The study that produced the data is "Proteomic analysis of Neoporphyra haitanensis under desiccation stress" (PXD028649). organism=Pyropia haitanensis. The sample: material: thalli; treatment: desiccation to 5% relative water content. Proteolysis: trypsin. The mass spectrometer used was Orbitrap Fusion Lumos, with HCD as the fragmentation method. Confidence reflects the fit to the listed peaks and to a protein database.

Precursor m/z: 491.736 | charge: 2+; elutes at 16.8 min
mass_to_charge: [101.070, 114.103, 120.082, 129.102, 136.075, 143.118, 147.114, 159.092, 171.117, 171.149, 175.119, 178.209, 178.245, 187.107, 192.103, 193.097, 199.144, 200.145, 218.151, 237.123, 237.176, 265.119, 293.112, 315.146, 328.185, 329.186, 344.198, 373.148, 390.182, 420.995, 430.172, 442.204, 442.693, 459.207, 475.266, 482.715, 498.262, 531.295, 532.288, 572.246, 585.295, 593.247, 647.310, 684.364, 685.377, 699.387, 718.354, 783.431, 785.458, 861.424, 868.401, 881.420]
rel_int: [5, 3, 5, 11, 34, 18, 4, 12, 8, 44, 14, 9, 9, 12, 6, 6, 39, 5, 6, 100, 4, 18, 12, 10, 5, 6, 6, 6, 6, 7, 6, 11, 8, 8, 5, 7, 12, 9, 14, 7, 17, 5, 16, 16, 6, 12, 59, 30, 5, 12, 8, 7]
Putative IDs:
- TYADWQAK (0.99)
PTMs: none | Share of listed intensity explained: 41% | Backbone bonds with an ion: 6 of 7 | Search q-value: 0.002 | From protein: Uncharacterized protein (I4F81_010172, A0ACC3CBV5) | Residues whose order the peaks leave open: W5-Q6
Marked peaks: y1-H2O 129.102, immonium Y 136.075, y1 147.114, immonium W 159.092, y2 218.151, a2 237.123, b2 265.119, y3-NH3 329.186, internal DWQ 430.172, y4 532.288, y5 647.310, y6 718.354, y7 881.420